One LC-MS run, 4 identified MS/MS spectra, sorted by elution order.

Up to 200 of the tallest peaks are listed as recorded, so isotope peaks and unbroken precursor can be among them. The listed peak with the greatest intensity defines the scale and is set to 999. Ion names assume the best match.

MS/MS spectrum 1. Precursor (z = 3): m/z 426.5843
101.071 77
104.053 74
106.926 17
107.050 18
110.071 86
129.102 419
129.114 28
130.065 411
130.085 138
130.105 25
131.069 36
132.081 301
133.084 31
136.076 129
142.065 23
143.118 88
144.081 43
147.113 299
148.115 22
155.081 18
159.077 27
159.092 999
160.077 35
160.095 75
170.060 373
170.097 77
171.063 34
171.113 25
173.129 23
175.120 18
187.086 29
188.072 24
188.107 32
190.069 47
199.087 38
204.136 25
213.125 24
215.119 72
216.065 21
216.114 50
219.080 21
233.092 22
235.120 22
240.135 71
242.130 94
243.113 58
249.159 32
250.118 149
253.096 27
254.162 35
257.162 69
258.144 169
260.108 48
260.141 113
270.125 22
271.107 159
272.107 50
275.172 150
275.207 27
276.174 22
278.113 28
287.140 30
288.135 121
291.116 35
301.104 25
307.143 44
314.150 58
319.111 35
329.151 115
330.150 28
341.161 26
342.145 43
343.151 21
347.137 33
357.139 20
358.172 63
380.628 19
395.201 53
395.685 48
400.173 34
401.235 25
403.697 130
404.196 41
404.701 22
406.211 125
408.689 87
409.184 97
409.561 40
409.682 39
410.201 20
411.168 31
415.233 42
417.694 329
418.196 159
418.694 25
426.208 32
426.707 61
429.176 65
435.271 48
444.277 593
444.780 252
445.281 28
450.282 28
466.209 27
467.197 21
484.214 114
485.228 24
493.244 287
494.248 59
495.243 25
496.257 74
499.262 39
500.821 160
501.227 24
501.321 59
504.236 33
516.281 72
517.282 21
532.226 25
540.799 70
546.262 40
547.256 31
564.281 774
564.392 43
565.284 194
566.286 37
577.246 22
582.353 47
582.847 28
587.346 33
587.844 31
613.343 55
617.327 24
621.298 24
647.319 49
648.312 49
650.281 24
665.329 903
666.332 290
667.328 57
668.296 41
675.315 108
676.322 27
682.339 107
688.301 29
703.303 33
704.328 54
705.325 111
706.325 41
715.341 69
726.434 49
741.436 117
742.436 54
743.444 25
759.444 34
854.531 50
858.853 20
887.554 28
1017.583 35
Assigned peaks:
y1-H2O: 129.102
imm(R): 129.114
y1-NH3: 130.085
imm(Y): 136.076
y1: 147.113
y1 iso1: 148.115
a2: 250.118
b2-H2O: 260.108
y2: 275.207
b2: 278.113
y7^2+: 444.277
y7^2+ iso1: 444.780
y7^2+ iso2: 445.281
y8^2+: 500.821
y8^2+ iso1: 501.321
y9^2+: 582.353
y7: 887.554
Leading candidate: NYLPRPVYKK
Certainty: high, 90%
Other contenders: -
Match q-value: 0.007 | From protein: Glutamine synthetase catalytic region (Amuc_1258, B2URJ8) | Neutral mass: 1276.731 Da
Probably co-isolated: WTASMQK [z=2] - y2 275.172, b2 288.135, y3 406.211, y4 493.244, y5 564.281, b5 577.246, y6 665.329

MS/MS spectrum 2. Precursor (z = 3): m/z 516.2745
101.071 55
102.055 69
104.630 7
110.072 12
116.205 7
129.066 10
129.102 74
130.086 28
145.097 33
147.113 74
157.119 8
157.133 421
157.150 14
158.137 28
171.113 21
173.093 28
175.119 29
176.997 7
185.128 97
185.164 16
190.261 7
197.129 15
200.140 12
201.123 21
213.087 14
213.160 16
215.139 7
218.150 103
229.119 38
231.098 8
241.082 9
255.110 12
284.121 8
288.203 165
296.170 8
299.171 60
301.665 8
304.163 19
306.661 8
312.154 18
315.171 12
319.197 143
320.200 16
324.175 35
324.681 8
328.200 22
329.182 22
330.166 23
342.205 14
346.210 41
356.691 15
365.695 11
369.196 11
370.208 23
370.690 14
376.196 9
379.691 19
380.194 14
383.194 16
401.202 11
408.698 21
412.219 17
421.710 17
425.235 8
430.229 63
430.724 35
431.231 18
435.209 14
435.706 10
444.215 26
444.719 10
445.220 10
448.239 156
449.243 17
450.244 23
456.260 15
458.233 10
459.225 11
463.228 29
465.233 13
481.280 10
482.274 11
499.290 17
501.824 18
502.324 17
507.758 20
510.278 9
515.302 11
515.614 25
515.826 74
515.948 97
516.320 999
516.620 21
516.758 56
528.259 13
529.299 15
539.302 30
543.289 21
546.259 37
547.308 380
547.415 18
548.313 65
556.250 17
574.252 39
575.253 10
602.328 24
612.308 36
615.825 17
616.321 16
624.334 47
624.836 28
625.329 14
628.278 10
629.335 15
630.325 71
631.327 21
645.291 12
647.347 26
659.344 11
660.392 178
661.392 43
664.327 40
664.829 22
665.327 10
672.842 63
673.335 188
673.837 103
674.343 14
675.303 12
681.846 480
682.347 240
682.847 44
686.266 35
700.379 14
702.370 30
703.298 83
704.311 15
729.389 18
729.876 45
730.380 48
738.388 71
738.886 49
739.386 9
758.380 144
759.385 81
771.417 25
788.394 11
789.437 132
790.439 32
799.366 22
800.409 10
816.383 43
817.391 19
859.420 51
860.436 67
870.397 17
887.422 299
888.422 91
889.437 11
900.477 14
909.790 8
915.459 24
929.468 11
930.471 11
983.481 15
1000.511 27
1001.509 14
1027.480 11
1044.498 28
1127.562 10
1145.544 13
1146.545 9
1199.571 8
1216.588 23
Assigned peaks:
imm(Q): 101.071
imm(E): 102.055
y1-H2O: 129.102
y1-NH3: 130.086
int. TA-CO: 145.097
y1: 147.113
a2: 157.133
a2 iso1: 158.137
int. TA: 173.093
b2: 185.128
int. IV-CO: 185.164
y2-H2O: 200.140
y2-NH3: 201.123
int. ET-H2O: 213.087
int. IV: 213.160
y2: 218.150
int. ID: 229.119
int. ET: 231.098
b6-H2O^2+: 306.661
int. VET-H2O: 312.154
y3: 319.197
y3 iso1: 320.200
int. VET: 330.166
int. EIV: 342.205
b7-H2O^2+: 370.690
b7^2+: 379.691
b7^2+ iso1: 380.194
int. VETA: 401.202
y4-H2O: 430.229
y4-H2O iso1: 431.231
b8-H2O^2+: 435.209
b8-H2O^2+ iso1: 435.706
b8^2+: 444.215
b8^2+ iso1: 444.719
b8^2+ iso2: 445.220
y4: 448.239
y4 iso1: 449.243
y8-H2O^2+: 450.244
b4: 456.260
y5-H2O: 529.299
b5: 543.289
y5: 547.308
y5 iso1: 548.313
a6: 602.328
b6-H2O: 612.308
y11-NH3^2+: 615.825
y11-NH3^2+ iso1: 616.321
y11^2+: 624.334
y11^2+ iso1: 624.836
b6: 630.325
b6 iso1: 631.327
y6: 660.392
y6 iso1: 661.392
y12-H2O^2+: 672.842
y12-NH3^2+: 673.335
y12-NH3^2+ iso1: 673.837
y12-NH3^2+ iso2: 674.343
y12^2+: 681.846
y12^2+ iso1: 682.347
y12^2+ iso2: 682.847
y13-H2O^2+: 729.389
y13-NH3^2+: 729.876
a7: 730.380
y13^2+: 738.388
y13^2+ iso1: 738.886
y13^2+ iso2: 739.386
b7: 758.380
b7 iso1: 759.385
y7-H2O: 771.417
y7: 789.437
y7 iso1: 790.439
b8-NH3: 870.397
b8: 887.422
b8 iso1: 888.422
b9-NH3: 983.481
b9: 1000.511
b9 iso1: 1001.509
Leading candidate: AIDRSSQEIVETAK
Certainty: very high, 99%
Other contenders: -
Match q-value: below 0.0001 | From protein: Small ribosomal subunit protein uS10 (rpsJ, B2UMU1) | Neutral mass: 1545.802 Da

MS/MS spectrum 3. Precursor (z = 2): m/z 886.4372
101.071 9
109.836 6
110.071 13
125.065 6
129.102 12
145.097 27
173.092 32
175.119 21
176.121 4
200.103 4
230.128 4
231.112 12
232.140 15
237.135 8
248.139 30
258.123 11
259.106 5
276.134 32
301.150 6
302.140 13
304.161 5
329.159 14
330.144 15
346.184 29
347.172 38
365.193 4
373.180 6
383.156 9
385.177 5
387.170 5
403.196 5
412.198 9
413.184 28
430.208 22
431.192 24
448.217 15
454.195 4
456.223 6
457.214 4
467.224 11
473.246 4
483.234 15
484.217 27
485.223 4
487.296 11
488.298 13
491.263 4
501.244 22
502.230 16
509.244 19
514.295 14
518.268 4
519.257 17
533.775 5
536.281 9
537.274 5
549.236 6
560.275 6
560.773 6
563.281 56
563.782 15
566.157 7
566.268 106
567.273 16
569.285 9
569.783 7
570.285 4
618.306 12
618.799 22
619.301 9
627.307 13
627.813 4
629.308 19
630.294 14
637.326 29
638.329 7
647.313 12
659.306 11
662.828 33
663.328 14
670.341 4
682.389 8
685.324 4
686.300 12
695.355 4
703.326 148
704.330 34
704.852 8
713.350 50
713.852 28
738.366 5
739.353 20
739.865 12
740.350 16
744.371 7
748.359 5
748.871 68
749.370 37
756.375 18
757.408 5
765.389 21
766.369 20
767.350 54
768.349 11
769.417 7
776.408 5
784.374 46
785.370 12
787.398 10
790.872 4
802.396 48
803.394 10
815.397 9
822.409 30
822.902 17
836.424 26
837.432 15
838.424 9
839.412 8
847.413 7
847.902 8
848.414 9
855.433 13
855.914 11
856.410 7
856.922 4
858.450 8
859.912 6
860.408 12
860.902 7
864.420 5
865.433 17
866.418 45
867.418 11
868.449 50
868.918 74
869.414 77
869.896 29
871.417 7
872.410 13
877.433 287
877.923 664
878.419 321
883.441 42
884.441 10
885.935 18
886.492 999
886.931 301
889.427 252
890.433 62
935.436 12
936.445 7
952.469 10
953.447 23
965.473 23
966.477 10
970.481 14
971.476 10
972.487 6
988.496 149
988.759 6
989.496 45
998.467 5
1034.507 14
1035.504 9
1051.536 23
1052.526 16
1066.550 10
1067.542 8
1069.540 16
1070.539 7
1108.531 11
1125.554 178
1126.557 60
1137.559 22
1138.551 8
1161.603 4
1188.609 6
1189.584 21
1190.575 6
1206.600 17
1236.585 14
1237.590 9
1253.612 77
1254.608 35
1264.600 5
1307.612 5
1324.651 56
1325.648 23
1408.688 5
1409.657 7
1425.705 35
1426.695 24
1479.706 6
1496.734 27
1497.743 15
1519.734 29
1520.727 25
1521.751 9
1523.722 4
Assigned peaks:
a1: 101.071
imm(H): 110.071
int. AT-CO: 145.097
int. AT: 173.092
y1: 175.119
y1 iso1: 176.121
int. AQ: 200.103
y2: 232.140
int. HV: 237.135
a2: 248.139
b2-H2O: 258.123
b2-NH3: 259.106
b2: 276.134
int. TAQ: 301.150
b3-H2O: 329.159
b3-NH3: 330.144
y3: 346.184
b3: 347.172
int. QHV: 365.193
b4-H2O: 430.208
b4-NH3: 431.192
b4: 448.217
a5: 491.263
b5-H2O: 501.244
b5-NH3: 502.230
y4: 509.244
b5: 519.257
y5-NH3: 549.236
y10^2+: 563.281
y10^2+ iso1: 563.782
y5: 566.268
y5 iso1: 567.273
y11-H2O^2+: 618.306
y11-NH3^2+: 618.799
y11-NH3^2+ iso1: 619.301
y11^2+: 627.307
y11^2+ iso1: 627.813
b6-H2O: 629.308
b6-NH3: 630.294
b6: 647.313
y12^2+: 662.828
y12^2+ iso1: 663.328
y6-NH3: 686.300
y6: 703.326
y6 iso1: 704.330
y13^2+: 713.350
y13^2+ iso1: 713.852
y14-H2O^2+: 739.865
y14^2+: 748.871
y14^2+ iso1: 749.370
a7: 756.375
b7-H2O: 766.369
b7-NH3: 767.350
b7-NH3 iso1: 768.349
b7: 784.374
b7 iso1: 785.370
b15-NH3^2+: 790.872
y7: 802.396
y7 iso1: 803.394
y15^2+: 822.409
b8-H2O: 865.433
b8-NH3: 866.418
b8-NH3 iso1: 867.418
y8-H2O: 871.417
precursor-H2O^2+: 877.433
precursor-NH3^2+: 877.923
precursor-NH3^2+ iso1: 878.419
b8: 883.441
b8 iso1: 884.441
y8: 889.427
y8 iso1: 890.433
b9-H2O: 952.469
b9-NH3: 953.447
b9: 970.481
b9 iso1: 971.476
b9 iso2: 972.487
y9: 988.496
y9 iso1: 989.496
b10-H2O: 1051.536
b10: 1069.540
b10 iso1: 1070.539
y10-NH3: 1108.531
y10: 1125.554
y10 iso1: 1126.557
b11-NH3: 1189.584
b11: 1206.600
y11-NH3: 1236.585
y11-NH3 iso1: 1237.590
y11: 1253.612
y11 iso1: 1254.608
y12-NH3: 1307.612
y12: 1324.651
y12 iso1: 1325.648
b13-NH3: 1409.657
y13: 1425.705
y14-NH3: 1479.706
y14: 1496.734
y14 iso1: 1497.743
Leading candidate: QFATAQHVSVHGYNGR
Certainty: very high, 99%
Other contenders: -
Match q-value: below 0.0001 | From protein: Uncharacterized protein (Amuc_1656, B2UM31) | Neutral mass: 1770.860 Da

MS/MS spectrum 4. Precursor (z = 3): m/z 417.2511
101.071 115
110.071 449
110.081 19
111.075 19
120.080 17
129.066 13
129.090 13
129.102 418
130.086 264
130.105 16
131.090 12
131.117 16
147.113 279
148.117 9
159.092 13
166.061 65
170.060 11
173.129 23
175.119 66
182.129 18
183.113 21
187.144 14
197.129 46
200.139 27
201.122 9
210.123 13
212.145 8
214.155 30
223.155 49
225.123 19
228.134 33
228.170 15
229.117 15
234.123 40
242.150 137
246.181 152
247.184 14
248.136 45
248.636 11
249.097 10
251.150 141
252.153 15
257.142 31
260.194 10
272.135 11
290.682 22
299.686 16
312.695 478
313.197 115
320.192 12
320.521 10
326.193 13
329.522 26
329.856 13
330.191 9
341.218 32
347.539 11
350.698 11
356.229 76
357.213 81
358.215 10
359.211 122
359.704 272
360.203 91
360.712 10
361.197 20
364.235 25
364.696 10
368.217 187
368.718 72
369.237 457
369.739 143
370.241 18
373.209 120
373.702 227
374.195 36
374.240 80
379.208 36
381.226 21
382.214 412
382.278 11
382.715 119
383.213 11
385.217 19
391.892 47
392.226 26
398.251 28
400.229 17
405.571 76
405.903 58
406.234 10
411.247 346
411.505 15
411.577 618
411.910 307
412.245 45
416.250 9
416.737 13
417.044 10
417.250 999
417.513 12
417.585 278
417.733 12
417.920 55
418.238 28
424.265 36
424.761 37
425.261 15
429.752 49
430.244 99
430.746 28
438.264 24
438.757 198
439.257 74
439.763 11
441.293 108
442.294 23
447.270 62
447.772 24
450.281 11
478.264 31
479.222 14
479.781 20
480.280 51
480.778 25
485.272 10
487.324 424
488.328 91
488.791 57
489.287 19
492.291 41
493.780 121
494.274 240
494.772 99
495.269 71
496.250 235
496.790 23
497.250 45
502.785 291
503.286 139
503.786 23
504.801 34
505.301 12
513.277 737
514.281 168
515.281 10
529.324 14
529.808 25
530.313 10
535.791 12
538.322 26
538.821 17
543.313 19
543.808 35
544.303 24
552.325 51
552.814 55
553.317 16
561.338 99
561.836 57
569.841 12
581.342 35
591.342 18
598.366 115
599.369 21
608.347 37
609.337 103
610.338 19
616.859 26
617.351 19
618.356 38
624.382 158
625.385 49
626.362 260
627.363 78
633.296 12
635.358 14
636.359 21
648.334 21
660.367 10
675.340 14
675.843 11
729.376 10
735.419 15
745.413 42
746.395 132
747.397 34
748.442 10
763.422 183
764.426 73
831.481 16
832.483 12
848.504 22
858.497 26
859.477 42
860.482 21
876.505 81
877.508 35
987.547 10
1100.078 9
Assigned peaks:
a1: 101.071
imm(H): 110.071
imm(H) iso1: 111.075
y1-H2O: 129.102
y1-NH3: 130.086
y1-H2O iso1: 130.105
y1-NH3 iso1: 131.090
y1: 147.113
y1 iso1: 148.117
int. QV-CO: 200.139
int. DI-CO: 201.122
a2: 214.155
int. IH-CO: 223.155
b2-NH3: 225.123
int. QV: 228.134
y2-H2O: 228.170
int. DI: 229.117
b2: 242.150
y2: 246.181
y2 iso1: 247.184
b4-H2O^2+: 248.136
b4-H2O^2+ iso1: 248.636
int. IH: 251.150
int. IH iso1: 252.153
b4^2+: 257.142
int. RD: 272.135
y5^2+: 312.695
y5^2+ iso1: 313.197
int. IQV: 341.218
y3-H2O: 356.229
y3-NH3: 357.213
y3-NH3 iso1: 358.215
int. IHI: 364.235
y6^2+: 369.237
y6^2+ iso1: 369.739
y6^2+ iso2: 370.241
b6-H2O^2+: 373.209
b6-NH3^2+: 373.702
y3: 374.240
int. HIQ: 379.208
b3-NH3: 381.226
b6^2+: 382.214
b6^2+ iso1: 382.715
b6^2+ iso2: 383.213
int. LRD: 385.217
b3: 398.251
precursor-H2O^3+: 411.247
precursor-NH3^3+: 411.577
precursor-NH3^3+ iso1: 411.910
precursor-NH3^3+ iso2: 412.245
precursor^3+: 417.250
precursor^3+ iso1: 417.585
precursor^3+ iso2: 417.920
b7-H2O^2+: 429.752
b7-NH3^2+: 430.244
b7-NH3^2+ iso1: 430.746
b7^2+: 438.757
b7^2+ iso1: 439.257
b7^2+ iso2: 439.763
y4: 487.324
y4 iso1: 488.328
int. IHIQ: 492.291
b8-H2O^2+: 493.780
b8-NH3^2+: 494.274
b8-NH3^2+ iso1: 494.772
b8-NH3^2+ iso2: 495.269
b4-NH3: 496.250
b4-NH3 iso1: 497.250
b8^2+: 502.785
b8^2+ iso1: 503.286
b8^2+ iso2: 503.786
y8^2+: 504.801
y8^2+ iso1: 505.301
b4: 513.277
b4 iso1: 514.281
b4 iso2: 515.281
b9-H2O^2+: 543.313
b9-NH3^2+: 543.808
b9^2+: 552.325
y9^2+: 561.338
y9^2+ iso1: 561.836
a5: 598.366
a5 iso1: 599.369
b5-H2O: 608.347
b5-NH3: 609.337
b5-NH3 iso1: 610.338
y5: 624.382
y5 iso1: 625.385
b5: 626.362
b5 iso1: 627.363
b6-H2O: 745.413
b6-NH3: 746.395
b6-NH3 iso1: 747.397
b6: 763.422
b6 iso1: 764.426
b7-H2O: 858.497
b7-NH3: 859.477
b7-NH3 iso1: 860.482
b7: 876.505
b7 iso1: 877.508
Leading candidate: QLRDIHIQVK
Certainty: very high, 99%
Other contenders: -
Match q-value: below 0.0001 | From protein: Aspartate--tRNA(Asp/Asn) ligase (aspS, B2UKU7) | Neutral mass: 1248.731 Da

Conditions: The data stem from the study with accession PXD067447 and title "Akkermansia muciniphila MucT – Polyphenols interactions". The specimen is from Akkermansia muciniphila ATCC BAA-835. Recorded for this sample: strain: MucT (ATCC BAA-835); material: cells; medium: basal medium; treatment: vehicle control; time: 12 h. The peptides come from proteins digested with trypsin. The instrument was Orbitrap Exploris 480, and the fragmentation method was HCD.